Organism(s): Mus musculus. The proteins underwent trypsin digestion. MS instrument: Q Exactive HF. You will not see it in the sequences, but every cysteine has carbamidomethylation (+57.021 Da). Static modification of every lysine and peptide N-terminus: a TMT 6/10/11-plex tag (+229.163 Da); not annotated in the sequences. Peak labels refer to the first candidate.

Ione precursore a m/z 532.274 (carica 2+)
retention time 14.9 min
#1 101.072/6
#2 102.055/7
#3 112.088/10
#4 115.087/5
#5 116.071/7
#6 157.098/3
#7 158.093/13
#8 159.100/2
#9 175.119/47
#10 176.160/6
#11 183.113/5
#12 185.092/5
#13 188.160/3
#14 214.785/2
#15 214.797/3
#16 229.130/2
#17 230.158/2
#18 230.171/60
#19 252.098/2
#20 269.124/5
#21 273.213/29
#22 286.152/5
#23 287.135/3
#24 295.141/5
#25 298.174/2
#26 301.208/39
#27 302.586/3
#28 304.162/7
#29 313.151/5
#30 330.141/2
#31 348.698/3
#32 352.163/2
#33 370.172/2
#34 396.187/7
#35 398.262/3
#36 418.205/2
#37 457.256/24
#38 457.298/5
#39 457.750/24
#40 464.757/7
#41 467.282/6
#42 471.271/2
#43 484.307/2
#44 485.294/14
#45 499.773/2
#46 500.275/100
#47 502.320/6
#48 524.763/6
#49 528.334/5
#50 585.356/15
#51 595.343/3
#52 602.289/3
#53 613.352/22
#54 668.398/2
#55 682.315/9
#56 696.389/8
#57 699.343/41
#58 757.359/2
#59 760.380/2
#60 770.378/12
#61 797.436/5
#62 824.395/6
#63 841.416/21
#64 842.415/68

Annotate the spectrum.
101.072 imm(Q), 102.055 imm(E), 112.088 imm(R-NH3), 158.093 y1-NH3, 175.119 y1, 230.171 intact tag, 273.213 a1, 286.152 y2-H2O, 287.135 y2-NH3, 295.141 int PSQ-H2O, 301.208 b1, 304.162 y2, 313.151 int PSQ, 398.262 b2, 457.298 a3, 467.282 b3-H2O, 485.294 b3, 500.275 parent-CH4SO(2+), 585.356 a4, 595.343 b4-H2O, 602.289 y5-CH4SO, 613.352 b4, 696.389 b5-CH4SO, 699.343 y6-CH4SO, 760.380 b5

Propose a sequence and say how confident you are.
APSQM(ox)ER
Match probability: 0.99

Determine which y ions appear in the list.
y1 and y2.